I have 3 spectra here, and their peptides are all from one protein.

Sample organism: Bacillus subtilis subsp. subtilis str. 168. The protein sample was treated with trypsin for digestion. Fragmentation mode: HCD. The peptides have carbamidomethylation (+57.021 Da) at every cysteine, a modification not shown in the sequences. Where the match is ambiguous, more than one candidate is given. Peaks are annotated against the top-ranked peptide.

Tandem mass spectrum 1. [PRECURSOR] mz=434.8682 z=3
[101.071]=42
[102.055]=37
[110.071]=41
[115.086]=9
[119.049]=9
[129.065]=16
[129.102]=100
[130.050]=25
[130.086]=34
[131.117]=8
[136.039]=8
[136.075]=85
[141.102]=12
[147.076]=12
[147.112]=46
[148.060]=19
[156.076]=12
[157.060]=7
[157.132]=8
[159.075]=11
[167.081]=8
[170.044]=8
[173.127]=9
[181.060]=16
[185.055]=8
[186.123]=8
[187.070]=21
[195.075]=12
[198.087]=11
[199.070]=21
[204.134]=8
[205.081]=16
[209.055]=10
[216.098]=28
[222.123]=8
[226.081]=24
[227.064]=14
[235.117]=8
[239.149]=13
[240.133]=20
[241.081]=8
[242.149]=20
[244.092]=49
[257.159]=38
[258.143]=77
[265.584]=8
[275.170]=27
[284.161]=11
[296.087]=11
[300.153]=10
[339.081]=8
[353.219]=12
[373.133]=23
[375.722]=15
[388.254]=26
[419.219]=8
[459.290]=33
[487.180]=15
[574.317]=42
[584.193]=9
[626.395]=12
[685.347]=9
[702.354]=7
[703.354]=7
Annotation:
| m/z | ion |
|---|---|
| 101.071 | imm(Q) |
| 102.055 | imm(E) |
| 129.102 | y1-18 |
| 130.086 | y1-17 |
| 147.112 | y1 |
| 216.098 | a2 |
| 226.081 | b2-18 |
| 227.064 | b2-17 |
| 244.092 | b2 |
| 257.159 | y2-18 |
| 258.143 | y2-17 |
| 275.170 | y2 |
| 300.153 | internal DAL |
| 373.133 | b3 |
| 388.254 | y3 |
| 459.290 | y4 |
| 487.180 | b4 |
| 574.317 | y5 |
| 584.193 | b5-17 |
| 685.347 | y6-17 |
Proposed sequence: NEENNQDALQK (near certain)

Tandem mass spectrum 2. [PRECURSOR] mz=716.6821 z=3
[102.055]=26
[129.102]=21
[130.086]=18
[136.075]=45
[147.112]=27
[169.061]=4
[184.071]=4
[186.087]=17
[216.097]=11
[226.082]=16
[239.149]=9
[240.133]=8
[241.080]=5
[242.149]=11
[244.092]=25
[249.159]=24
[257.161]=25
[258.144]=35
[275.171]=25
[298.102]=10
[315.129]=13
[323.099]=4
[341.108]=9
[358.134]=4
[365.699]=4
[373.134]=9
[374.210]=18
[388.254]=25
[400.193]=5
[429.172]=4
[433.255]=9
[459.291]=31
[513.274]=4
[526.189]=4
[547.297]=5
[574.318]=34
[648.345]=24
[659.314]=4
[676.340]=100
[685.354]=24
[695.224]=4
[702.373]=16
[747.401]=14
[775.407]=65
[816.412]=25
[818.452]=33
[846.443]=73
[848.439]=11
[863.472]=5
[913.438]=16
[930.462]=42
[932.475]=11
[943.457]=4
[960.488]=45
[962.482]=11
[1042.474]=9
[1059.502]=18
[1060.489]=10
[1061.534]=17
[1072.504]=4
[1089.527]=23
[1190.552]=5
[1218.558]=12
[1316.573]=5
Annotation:
| m/z | ion |
|---|---|
| 102.055 | imm(E) |
| 129.102 | y1-18 |
| 130.086 | y1-17 |
| 136.075 | imm(Y) |
| 147.112 | y1 |
| 186.087 | internal AN |
| 216.097 | internal NE-28 |
| 226.082 | internal NE-18 |
| 242.149 | internal LQ |
| 244.092 | internal NE |
| 249.159 | a2 |
| 257.161 | y2-18 |
| 258.144 | y2-17 |
| 275.171 | y2 |
| 315.129 | internal ANE |
| 358.134 | internal ENN |
| 373.134 | internal NEE |
| 388.254 | y3 |
| 400.193 | internal RNE |
| 429.172 | internal NQDA |
| 433.255 | b3 |
| 459.291 | y4 |
| 513.274 | internal IRNE |
| 547.297 | b4 |
| 574.318 | y5 |
| 648.345 | a5 |
| 659.314 | b5-17 |
| 676.340 | b5 |
| 685.354 | y6-17 |
| 702.373 | y6 |
| 775.407 | b6 |
| 816.412 | y7 |
| 818.452 | a7 |
| 846.443 | b7 |
| 913.438 | y8-17 |
| 930.462 | y8 |
| 943.457 | b8-17 |
| 960.488 | b8 |
| 1042.474 | y9-17 |
| 1059.502 | y9 |
| 1061.534 | a9 |
| 1072.504 | b9-17 |
| 1089.527 | b9 |
Proposed sequence: YIRNEVANEENNQDALQK (near certain)

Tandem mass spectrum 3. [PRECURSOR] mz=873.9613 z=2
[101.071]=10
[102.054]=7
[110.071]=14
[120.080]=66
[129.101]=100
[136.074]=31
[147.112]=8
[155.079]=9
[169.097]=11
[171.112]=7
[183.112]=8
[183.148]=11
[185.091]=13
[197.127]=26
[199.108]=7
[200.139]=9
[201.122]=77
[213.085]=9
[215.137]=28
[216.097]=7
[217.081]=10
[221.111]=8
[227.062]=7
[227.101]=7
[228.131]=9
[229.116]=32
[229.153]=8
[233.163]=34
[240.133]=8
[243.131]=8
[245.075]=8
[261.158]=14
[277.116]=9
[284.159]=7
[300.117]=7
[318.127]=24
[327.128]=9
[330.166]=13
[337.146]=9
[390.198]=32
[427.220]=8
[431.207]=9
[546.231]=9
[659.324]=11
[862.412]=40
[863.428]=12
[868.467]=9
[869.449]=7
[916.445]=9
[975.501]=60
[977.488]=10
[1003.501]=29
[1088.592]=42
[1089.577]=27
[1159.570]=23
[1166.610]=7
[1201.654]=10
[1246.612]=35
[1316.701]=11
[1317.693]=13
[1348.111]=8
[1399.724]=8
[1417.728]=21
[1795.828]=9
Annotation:
| m/z | ion |
|---|---|
| 102.054 | y1-18 |
| 201.122 | a2 |
| 221.111 | y2 |
| 229.116 | b2 |
| 300.117 | internal TTD-18 |
| 318.127 | internal TTD |
| 330.166 | b3 |
| 431.207 | b4 |
| 546.231 | b5 |
| 659.324 | b6 |
| 862.412 | y7 |
| 975.501 | y8 |
| 1088.592 | y9 |
| 1201.654 | y10 |
| 1316.701 | y11 |
| 1317.693 | y11 isotope |
| 1399.724 | y12-18 |
| 1417.728 | y12 |
Proposed sequence: DLTTDLIINERIETT (near certain)

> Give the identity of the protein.
Large ribosomal subunit protein bL17 (rplQ, P20277).

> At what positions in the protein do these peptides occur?
DLTTDLIINERIETT (19-33), YIRNEVANEENNQDALQK (65-82), NEENNQDALQK (72-82).

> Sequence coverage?
33/120 residues (28%).